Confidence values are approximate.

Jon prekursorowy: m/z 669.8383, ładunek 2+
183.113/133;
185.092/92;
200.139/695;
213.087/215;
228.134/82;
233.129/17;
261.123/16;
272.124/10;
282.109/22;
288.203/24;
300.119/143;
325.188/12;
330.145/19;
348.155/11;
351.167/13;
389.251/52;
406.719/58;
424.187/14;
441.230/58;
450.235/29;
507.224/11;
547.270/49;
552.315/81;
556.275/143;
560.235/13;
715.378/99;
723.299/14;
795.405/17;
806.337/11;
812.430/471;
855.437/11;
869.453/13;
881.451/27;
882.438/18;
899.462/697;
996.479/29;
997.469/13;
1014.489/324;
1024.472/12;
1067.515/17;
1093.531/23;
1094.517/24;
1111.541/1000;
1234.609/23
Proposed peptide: NLPDSPYYTIR
Reliability: 99%
PTMs: none
Chemical formula: C61H91N15O19
Theoretical neutral mass: 1337.6616 Da
Precursor error: +0.4 ppm
Share of listed intensity explained: 95%
Bond coverage: 8 of 10
From protein: Uncharacterized protein (CT1900, Q8KB89)
Position in protein: 301-311
Species: Chlorobaculum tepidum
Order taken from the database: N1-L2, I10-R11
Explained peaks:
183.113/133 ?;
185.092/92 SP internal;
200.139/695 a(2);
213.087/215 PD internal;
228.134/82 b(2);
233.129/17 PY-CO internal;
261.123/16 PY internal;
272.124/10 ?;
282.109/22 PDS-H2O internal;
288.203/24 y(2);
300.119/143 PDS internal;
325.188/12 b(3);
330.145/19 SPY-H2O internal;
348.155/11 SPY internal;
351.167/13 ?;
389.251/52 y(3);
406.719/58 y(6)²⁺;
424.187/14 PYY internal;
441.230/58 y(7)-H2O²⁺;
450.235/29 y(7)²⁺;
507.224/11 ?;
547.270/49 y(9)-H2O²⁺;
552.315/81 y(4);
556.275/143 y(9)²⁺;
560.235/13 PDSPY internal;
715.378/99 y(5);
723.299/14 PDSPYY internal;
795.405/17 y(6)-NH3;
806.337/11 ?;
812.430/471 y(6);
855.437/11 ?;
869.453/13 ?;
881.451/27 y(7)-H2O;
882.438/18 y(7)-NH3;
899.462/697 y(7);
996.479/29 y(8)-H2O;
997.469/13 y(8)-NH3;
1014.489/324 y(8);
1024.472/12 ?;
1067.515/17 ?;
1093.531/23 y(9)-H2O;
1094.517/24 y(9)-NH3;
1111.541/1000 y(9);
1234.609/23 ?

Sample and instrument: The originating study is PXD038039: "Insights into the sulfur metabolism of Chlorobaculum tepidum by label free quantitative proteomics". The sample is from Chlorobaculum tepidum TLS. Sample conditions: material: extracellular sulfur globules; time: 20 hours post incubation. The digest was prepared with trypsin. Fragmentation | HCD.